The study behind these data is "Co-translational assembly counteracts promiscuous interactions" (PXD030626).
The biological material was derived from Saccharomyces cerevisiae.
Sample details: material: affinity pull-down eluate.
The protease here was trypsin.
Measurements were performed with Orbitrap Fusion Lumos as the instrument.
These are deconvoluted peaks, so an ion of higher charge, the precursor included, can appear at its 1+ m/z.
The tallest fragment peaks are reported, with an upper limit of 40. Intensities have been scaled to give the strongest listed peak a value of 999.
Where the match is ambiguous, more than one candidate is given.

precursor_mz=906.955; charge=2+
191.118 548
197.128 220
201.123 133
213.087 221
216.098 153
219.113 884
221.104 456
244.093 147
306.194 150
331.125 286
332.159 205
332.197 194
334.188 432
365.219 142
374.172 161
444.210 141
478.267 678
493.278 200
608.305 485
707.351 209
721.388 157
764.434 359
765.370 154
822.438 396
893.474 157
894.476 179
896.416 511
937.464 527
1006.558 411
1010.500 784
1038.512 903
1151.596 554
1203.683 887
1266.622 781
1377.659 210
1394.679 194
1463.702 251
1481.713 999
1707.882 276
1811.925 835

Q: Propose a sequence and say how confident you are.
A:
#1 AFISQDLTDTIDQFAK - near certain, 99%

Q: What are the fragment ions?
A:
* 1481.71 = y13
* 1038.51 = y9
* 219.11 = b2
* 1266.62 = y11
* 1151.60 = y10
* 191.12 = a2
* 937.46 = y8
* 608.31 = y5
* 822.44 = y7
* 331.13 = internal SQD
* 1463.70 = y13-H2O
* 1377.66 = y12-NH3
* 493.28 = y4
* 332.20 = b3
* 1394.68 = y12
* 721.39 = y6
* 216.10 = internal SQ
* 244.09 = internal QD
* 365.22 = y3
* 444.21 = internal ISQD
* 201.12 = y2-NH3

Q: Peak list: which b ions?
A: b2 and b3.

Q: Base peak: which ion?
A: At m/z 1481.713 the ion is y13, which denotes the last 13 residues (SQDLTDTIDQFAK), charge 1+.

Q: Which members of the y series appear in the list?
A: y3, y4, y5, y6, y7, y8, y9, y10, y11, y12 and y13.